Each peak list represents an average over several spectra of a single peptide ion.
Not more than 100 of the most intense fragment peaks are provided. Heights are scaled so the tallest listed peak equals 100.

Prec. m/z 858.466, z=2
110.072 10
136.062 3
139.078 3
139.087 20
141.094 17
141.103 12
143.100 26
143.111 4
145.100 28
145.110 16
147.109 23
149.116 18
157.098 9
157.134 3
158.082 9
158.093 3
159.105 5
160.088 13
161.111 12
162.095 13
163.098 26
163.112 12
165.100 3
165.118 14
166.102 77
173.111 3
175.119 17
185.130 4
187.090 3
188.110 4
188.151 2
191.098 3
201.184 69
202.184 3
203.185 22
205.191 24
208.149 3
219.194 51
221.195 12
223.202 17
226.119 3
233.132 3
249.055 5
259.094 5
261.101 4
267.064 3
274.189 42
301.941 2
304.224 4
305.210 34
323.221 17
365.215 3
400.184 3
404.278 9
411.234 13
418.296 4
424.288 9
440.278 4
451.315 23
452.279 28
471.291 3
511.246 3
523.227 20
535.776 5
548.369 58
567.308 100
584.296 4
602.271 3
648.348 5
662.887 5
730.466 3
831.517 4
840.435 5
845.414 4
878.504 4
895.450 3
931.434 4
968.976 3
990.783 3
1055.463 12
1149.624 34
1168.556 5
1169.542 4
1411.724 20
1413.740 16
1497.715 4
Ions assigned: y1+ at 451.32 | y2+ at 548.37 | y5+ at 878.50 | y8+ at 1149.62 | b1+ at 452.28 | b2+ at 567.31 | b6+ at 895.45 | b7+ at 1055.46 | b8+ at 1168.56 | a1+ at 424.29 | tag ion at 305.21 | b8+ M+1 at 1169.54
Candidate: [iTRAQ8plex]-FDPSSGC[Carbamidomethyl]LPK[iTRAQ8plex] [99%]
PTMs: an iTRAQ 8-plex tag on the N-terminus, carbamidomethylation on C7 and an iTRAQ 8-plex tag on K10
Chemical formula: C62[13C]14H122N18[15N]2O22S
Protein match: 1-deoxy-D-xylulose-5-phosphate synthase (dxs, P77488)

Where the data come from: The analysed material came from Escherichia coli. Frag. method: HCD.